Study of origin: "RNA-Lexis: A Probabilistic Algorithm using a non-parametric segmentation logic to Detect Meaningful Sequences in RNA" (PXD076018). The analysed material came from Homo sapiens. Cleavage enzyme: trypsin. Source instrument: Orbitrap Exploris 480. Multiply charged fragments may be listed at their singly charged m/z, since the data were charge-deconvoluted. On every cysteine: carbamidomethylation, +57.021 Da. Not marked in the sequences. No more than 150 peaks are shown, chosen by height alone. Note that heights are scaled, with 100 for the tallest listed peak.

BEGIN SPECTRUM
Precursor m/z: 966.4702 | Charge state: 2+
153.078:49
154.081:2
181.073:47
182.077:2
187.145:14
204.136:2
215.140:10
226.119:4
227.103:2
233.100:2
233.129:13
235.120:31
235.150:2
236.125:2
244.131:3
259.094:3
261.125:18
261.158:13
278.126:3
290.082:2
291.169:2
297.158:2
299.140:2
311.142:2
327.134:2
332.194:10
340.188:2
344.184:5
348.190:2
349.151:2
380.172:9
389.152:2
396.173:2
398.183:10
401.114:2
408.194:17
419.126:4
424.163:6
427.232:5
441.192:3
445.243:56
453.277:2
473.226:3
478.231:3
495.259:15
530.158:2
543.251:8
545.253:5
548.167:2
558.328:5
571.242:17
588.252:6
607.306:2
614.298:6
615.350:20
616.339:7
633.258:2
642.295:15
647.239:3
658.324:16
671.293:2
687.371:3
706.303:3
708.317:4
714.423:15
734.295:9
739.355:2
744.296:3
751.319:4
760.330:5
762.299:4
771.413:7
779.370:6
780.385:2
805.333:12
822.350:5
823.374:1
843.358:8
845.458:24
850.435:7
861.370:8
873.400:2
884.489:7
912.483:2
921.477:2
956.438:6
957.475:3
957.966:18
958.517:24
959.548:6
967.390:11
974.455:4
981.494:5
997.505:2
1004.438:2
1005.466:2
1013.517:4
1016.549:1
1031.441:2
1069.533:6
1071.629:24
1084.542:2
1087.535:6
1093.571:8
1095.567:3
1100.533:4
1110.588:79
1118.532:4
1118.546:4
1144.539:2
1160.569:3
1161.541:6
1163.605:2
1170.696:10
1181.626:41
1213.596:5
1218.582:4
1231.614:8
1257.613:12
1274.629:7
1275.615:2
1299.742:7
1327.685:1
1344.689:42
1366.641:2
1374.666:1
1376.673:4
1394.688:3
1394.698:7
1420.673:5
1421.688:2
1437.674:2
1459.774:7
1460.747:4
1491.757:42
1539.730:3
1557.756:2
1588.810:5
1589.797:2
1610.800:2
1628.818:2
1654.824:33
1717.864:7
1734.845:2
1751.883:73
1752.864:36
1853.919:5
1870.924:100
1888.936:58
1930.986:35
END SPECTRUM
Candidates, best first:
* [Carbamyl]-HPYFYAPELLYYANK (90%)
PTMs: carbamylation on the N-terminus | Error: +0.2 ppm | Intensity explained: 40% | Bonds covered: 12 of 14 | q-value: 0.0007 | Organism: Bos taurus | Measured neutral mass: 1930.926 Da | Residues the ladder does not order: P7-E8, N14-K15
Annotated peaks: a1 153.078; a1 isotope 154.081; b1 181.073; b1 isotope 182.077; y2-NH3 244.131; y2 261.158; b2 278.126; y3 332.194; internal-PEL 340.188; internal-YAN 349.151; internal-PYF 408.194; b3 441.192; internal-PELL 453.277; y4-NH3 478.231; y4 495.259; b4 588.252; internal-PELLY 616.339; internal-PYFYA 642.295; y5 658.324; b5 751.319; y6 771.413; y7 884.489; prec-H2O++ 957.475; prec-NH3++ 957.966; y9-NH3 1093.571; y9 1110.588; b9 1161.541; y10-H2O 1163.605; y10 1181.626; b10 1274.629; y11 1344.689; b11 1437.674; y12 1491.757; y13 1654.824; y14-NH3 1734.845; y14 1751.883